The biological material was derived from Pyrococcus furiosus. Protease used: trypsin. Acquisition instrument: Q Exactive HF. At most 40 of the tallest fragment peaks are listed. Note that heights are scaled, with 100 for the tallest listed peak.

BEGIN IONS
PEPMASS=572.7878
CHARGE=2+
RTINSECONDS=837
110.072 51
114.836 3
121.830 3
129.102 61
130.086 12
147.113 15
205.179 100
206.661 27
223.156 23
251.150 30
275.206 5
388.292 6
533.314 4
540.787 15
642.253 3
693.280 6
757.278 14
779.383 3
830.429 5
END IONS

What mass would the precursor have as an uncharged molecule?
It is 1143.561 Da, since (m/z − 1.00728) × 2 gives that value.

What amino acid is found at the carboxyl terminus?
The residue is lysine (K).

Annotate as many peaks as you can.
147.113,y1
275.206,y2
388.292,y3
779.383,y6
251.150,b2
642.253,b5
757.278,b6
129.102,y1-H2O
130.086,y1-NH3
693.280,b6-CH4SO
223.156,a2
540.787,precursor-CH4SO++
110.072,H immonium

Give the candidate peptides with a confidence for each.
1) HLDM[Oxidation]EDLKK | 99%

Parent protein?
8-amino-7-ketopelargonate synthase (PFDSM3638_01260, A0A5C0XNH4), residues 154 to 162.

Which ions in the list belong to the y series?
y1, y2, y3 and y6.

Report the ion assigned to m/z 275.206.
Peak m/z 275.206 -> y2: the last 2 residues (KK), charge 1+.